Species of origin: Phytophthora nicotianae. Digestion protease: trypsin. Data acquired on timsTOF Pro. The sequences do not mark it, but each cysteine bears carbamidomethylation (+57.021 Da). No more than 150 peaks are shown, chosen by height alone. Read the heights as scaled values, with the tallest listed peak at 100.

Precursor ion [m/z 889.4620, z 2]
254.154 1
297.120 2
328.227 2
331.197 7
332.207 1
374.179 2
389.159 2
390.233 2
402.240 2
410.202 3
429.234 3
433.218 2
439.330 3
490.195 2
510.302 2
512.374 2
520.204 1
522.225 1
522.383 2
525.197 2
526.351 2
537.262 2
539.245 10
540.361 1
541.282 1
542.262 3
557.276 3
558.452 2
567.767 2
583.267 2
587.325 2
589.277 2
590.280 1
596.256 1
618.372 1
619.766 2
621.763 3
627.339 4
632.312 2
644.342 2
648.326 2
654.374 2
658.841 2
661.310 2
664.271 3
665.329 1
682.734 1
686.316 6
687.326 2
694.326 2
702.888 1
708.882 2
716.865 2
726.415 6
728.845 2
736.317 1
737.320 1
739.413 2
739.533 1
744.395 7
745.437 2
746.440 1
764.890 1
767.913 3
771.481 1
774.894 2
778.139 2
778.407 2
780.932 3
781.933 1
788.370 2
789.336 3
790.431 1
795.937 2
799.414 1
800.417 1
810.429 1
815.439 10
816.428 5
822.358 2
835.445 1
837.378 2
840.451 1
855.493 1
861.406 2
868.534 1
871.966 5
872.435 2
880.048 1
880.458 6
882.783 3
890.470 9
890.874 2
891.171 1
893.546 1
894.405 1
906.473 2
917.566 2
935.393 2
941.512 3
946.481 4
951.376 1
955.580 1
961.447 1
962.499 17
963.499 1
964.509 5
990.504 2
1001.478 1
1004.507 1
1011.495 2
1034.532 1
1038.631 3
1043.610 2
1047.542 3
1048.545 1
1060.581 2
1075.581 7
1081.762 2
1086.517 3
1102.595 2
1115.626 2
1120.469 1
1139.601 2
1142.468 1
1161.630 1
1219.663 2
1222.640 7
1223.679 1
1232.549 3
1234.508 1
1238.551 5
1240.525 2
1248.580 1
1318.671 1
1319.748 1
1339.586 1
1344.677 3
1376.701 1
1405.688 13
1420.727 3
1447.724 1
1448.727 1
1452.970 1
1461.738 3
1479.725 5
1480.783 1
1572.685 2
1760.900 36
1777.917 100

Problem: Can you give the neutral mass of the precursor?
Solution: It comes to 1776.909 Da, via (m/z − 1.00728) × 2.

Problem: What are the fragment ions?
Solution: 331.197 is y3, 402.240 is y4, 410.202 is b4-NH3, 539.245 is b5-NH3, 686.316 is b6-NH3, 744.395 is y7, 799.414 is b7-NH3, 800.417 is b7-NH3 13C, 815.439 is y8, 816.428 is b7, 880.458 is precursor-H2O++, 946.481 is b8-NH3, 962.499 is y9, 963.499 is y9 13C, 1034.532 is b9, 1075.581 is y10, 1222.640 is y11, 1376.701 is b12, 1447.724 is b13, 1448.727 is b13 13C, 1461.738 is y13-H2O, 1479.725 is y13, 1777.917 is precursor

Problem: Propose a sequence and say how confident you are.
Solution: QGLQEFLFANDIAPSK [99%]

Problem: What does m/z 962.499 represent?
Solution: The ion y9 gives the peak at m/z 962.499; it corresponds to the last 9 residues (FANDIAPSK), charge 1+.

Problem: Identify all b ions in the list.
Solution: b7, b9, b12 and b13.